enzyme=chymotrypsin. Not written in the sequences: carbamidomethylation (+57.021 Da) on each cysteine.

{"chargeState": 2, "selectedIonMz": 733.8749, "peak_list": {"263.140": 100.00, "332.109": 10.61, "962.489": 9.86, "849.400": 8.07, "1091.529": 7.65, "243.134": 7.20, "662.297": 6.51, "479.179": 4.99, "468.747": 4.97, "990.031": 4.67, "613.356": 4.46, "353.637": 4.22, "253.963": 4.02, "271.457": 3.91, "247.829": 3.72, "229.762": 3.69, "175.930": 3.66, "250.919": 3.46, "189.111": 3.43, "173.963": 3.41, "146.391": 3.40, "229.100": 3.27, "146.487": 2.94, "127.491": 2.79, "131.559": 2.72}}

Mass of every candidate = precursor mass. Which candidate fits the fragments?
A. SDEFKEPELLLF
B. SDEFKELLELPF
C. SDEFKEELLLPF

B
Looking at matched b and y ions, we get 2 for A, 6 for B and 4 for C.

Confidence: 0.99
Interpreted peaks: 263.140 [y_2+] | 332.109 [b_3+] | 479.179 [b_4+] | 849.400 [b_7+] | 962.489 [b_8+] | 1091.529 [b_9+] | 243.134 [internal EL]